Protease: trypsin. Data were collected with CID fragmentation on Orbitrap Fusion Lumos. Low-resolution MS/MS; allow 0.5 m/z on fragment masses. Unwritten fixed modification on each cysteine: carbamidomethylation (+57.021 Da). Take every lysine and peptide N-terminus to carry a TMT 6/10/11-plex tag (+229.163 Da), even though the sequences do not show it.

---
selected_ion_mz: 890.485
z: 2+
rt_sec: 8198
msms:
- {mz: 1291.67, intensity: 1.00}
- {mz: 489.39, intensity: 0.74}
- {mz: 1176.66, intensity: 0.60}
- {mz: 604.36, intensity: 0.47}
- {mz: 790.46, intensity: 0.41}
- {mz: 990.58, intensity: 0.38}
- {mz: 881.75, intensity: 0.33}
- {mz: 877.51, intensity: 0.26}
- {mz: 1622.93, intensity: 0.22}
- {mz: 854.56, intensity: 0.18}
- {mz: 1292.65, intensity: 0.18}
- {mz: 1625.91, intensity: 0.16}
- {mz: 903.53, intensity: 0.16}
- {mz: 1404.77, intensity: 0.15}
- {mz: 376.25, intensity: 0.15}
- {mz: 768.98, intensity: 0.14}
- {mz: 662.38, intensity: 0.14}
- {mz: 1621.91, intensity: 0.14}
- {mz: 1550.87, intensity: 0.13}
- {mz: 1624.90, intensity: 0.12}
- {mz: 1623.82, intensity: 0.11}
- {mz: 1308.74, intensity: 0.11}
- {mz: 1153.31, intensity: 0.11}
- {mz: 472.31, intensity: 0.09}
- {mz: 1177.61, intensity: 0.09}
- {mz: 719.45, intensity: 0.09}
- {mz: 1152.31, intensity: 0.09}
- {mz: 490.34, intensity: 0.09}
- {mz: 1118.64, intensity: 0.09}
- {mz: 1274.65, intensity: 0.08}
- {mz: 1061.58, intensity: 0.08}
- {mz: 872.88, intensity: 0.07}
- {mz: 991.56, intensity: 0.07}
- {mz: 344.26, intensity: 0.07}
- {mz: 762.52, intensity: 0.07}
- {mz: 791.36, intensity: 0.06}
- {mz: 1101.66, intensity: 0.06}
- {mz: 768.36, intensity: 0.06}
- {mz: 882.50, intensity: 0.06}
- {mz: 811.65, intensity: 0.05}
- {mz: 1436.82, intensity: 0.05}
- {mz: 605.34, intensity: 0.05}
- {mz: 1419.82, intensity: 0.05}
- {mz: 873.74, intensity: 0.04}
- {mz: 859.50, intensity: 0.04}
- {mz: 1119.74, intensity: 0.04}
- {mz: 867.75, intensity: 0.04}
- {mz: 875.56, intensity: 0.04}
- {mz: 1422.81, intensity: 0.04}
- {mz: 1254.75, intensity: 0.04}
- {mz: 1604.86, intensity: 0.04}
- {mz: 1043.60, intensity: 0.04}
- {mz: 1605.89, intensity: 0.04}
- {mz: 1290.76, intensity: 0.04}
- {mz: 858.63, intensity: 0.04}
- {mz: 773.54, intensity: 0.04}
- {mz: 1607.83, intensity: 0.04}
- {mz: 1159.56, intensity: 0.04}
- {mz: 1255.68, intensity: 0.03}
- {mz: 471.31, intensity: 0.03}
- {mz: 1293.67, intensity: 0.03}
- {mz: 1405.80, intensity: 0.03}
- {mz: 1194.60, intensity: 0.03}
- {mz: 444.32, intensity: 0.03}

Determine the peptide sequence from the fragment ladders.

The precursor sits at m/z 890.485 with charge 2+, so the neutral mass is 1778.955 Da.

y ions read from the C-terminal end; the starting point is water plus a proton (19.018):
y1 376.25: +357.23 = K(+229.16)
y2 489.39: +113.14 = L/I
y3 604.36: +114.97 = D
y4 719.45: +115.09 = D
y6 877.51: +158.06 = a gap, perhaps A + S, or G + T
y7 990.58: +113.07 = L/I
y8 1118.64: +128.06 = Q
y 1308.74: +190.10 = an unassigned stretch
y 1436.82: +128.08 = Q
Taking the last y ion from MH+ leaves 343.14 = N with the terminal +229.16

Starting from a proton (1.007), the b series reads from the N-terminus:
b1 344.26: +343.25 = N with the terminal +229.16
b2 472.31: +128.05 = Q
b 662.38: +190.07 = an unassigned stretch
b 903.53: +241.15 = a gap, perhaps L/I + Q
b 1061.58: +158.05 = a gap, perhaps A + S, or G + T
b 1176.66: +115.08 = D
b 1291.67: +115.01 = D
b 1404.77: +113.10 = L/I
Last b -> MH+ - H2O (whole peptide): 357.18 = K(+229.16)

That gives NQ[190.07 Da]QL[158.05 Da]DDLK; these steps do not settle the rest. Mass does not tell L from I, so L stands for either.

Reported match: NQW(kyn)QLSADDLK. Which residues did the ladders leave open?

The gap of 190.07 is W(kyn), calculated 190.074.
The gap of 158.05 is SA, calculated 158.069.
Its calculated mass is 1778.957 Da, and the precursor gives 1778.955.

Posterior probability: 0.90
Peak assignments:
344.26 b1+
376.25 y1+
444.32 a2+
471.31 y2-H2O+
472.31 b2+
489.39 y2+
490.34 y2+ isotope
604.36 y3+
605.34 y3+ isotope
662.38 b3+
719.45 y4+
762.52 a4+
790.46 y5+ or b4+
859.50 y6-H2O+
875.56 a5+
877.51 y6+
881.75 parent-H2O++
903.53 b5+
990.58 y7+
991.56 y7+ isotope
1043.60 b7-H2O+
1061.58 b7+
1101.66 y8-NH3+
1118.64 y8+
1119.74 y8+ isotope
1159.56 b8-NH3+
1176.66 b8+
1177.61 b8+ isotope
1274.65 b9-NH3+
1290.76 y9-H2O+
1291.67 b9+
1292.65 b9+ isotope
1308.74 y9+
1404.77 b10+
1405.80 b10+ isotope
1419.82 y10-NH3+
1436.82 y10+